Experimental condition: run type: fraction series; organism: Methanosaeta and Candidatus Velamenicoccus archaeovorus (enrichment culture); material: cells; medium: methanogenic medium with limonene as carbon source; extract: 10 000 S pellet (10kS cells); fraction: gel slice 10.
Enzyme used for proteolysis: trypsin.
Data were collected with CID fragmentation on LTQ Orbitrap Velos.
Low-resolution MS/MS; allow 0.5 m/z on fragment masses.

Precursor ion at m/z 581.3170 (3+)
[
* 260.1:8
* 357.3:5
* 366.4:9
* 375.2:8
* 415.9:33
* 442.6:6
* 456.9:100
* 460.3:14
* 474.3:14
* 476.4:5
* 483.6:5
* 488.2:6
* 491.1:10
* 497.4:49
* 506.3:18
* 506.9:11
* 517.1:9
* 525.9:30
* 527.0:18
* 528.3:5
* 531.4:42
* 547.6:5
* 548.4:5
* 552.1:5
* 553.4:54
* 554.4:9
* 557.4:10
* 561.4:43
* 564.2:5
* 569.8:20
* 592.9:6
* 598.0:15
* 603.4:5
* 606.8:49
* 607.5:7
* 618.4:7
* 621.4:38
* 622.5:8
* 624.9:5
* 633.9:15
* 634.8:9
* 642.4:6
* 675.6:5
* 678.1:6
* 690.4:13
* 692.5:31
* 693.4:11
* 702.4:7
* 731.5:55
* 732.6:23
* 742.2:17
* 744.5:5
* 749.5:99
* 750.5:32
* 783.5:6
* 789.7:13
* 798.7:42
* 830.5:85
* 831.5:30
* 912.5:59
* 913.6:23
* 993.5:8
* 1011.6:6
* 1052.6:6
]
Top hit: KSTAETIVYGAFDVIK [99%]
Monoisotopic mass: 1740.9298 Da | Precursor error: -0.4 ppm | Explained intensity: 69% | Cleavages seen: 10 of 15 | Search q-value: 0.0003 | Order taken from the database: K1-A4, E5-T6, D13-V14
Peaks accounted for: {"260.1": "y2", "366.4": "b7++", "415.9": "b8++", "456.9": "y8++", "474.3": "y4", "497.4": "b9++", "506.3": "y9++", "517.1": "b10-H2O++", "525.9": "b10++", "561.4": "b11++", "603.4": "y5-H2O", "618.4": "b6", "621.4": "y5", "622.5": "y5 isotope", "678.1": "y12++", "692.5": "y6", "693.4": "y6 isotope", "731.5": "b7", "732.6": "b7 isotope", "742.2": "b14++", "749.5": "y7", "750.5": "y7 isotope", "789.7": "b15-H2O++", "798.7": "b15++", "830.5": "b8", "831.5": "b8 isotope", "912.5": "y8", "913.6": "y8 isotope", "993.5": "b9", "1011.6": "y9"}